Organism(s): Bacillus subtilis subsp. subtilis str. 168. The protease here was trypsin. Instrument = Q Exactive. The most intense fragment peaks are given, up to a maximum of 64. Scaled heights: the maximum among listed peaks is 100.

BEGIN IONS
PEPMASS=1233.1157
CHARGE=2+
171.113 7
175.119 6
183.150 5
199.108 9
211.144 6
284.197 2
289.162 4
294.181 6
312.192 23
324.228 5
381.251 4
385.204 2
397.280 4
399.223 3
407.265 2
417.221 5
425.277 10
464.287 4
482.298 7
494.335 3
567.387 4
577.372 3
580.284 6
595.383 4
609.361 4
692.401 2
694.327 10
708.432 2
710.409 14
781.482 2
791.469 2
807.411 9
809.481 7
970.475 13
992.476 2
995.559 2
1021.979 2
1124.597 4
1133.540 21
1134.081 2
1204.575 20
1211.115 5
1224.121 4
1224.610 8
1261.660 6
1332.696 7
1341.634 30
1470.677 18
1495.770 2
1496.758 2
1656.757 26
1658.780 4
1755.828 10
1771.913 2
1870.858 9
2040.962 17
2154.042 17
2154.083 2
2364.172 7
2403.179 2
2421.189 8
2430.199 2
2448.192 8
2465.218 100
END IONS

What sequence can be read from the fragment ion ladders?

With a charge of 2+, the precursor at m/z 1233.1157 amounts to 2464.217 Da as a neutral molecule.

Here is the y series, read from the C-terminus and starting from water plus a proton (19.018):
y1 175.119: +156.101 = R
y2 289.162: +114.043 = N
y3 417.221: +128.059 = Q
y4 580.284: +163.063 = Y
y5 694.327: +114.043 = N
y6 807.411: +113.084 = L/I
y7 970.475: +163.064 = Y
y8 1133.540: +163.065 = Y
y9 1204.575: +71.035 = A
y10 1341.634: +137.059 = H
y11 1470.677: +129.043 = E
y12 1656.757: +186.080 = W
y13 1755.828: +99.071 = V
y14 1870.858: +115.030 = D
y16 2040.962: +170.104 = a gap that could be A + V, or G + L/I
y17 2154.042: +113.080 = L/I
y19 2364.172: +210.130 = a gap that could be L/I + P
From the last y ion to the whole peptide (MH+): 101.05 = T

b-ion series, N-terminus onward, starting at 1.007 (a proton):
b2 199.108: +198.101 = a gap that could be P + T
b3 312.192: +113.084 = L/I
b4 425.277: +113.085 = L/I
b5 482.298: +57.021 = G
b6 595.383: +113.085 = L/I
b7 710.409: +115.026 = D
b8 809.481: +99.072 = V
b9 995.559: +186.078 = W
b10 1124.597: +129.038 = E
b11 1261.660: +137.063 = H
b12 1332.696: +71.036 = A
b13 1495.770: +163.074 = Y
b15 1771.913: +276.143 = a gap that could be L/I + Y

Joining the ladders at b 199.108 and y 2364.172: 97.05 = P

Calculated mass 2464.218 Da; matched peptide TPILGLDVWEHAYYLNYQNR. These steps cannot tell L from I.

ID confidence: 0.99
Assignments: 175.119 y1; 289.162 y2; 417.221 y3; 580.284 y4; 694.327 y5; 807.411 y6; 970.475 y7; 1133.540 y8; 1204.575 y9; 1341.634 y10; 1470.677 y11; 1656.757 y12; 1755.828 y13; 1870.858 y14; 992.476 y15++; 2040.962 y16; 2154.042 y17; 2364.172 y19; 199.108 b2; 312.192 b3; 425.277 b4; 482.298 b5; 595.383 b6; 710.409 b7; 809.481 b8; 995.559 b9; 1124.597 b10; 1261.660 b11; 1332.696 b12; 1495.770 b13; 1771.913 b15; 294.181 b3-H2O; 407.265 b4-H2O; 464.287 b5-H2O; 577.372 b6-H2O; 692.401 b7-H2O; 791.469 b8-H2O; 171.113 a2; 284.197 a3; 397.280 a4; 567.387 a6; 781.482 a8; 1224.121 prec-H2O++; 1224.610 prec-NH3++; 2465.218 prec; 183.150 internal PI-CO; 211.144 internal PI; 324.228 internal PIL; 381.251 internal PILG; 399.223 internal LGLD; 494.335 internal PILGL; 609.361 internal PILGLD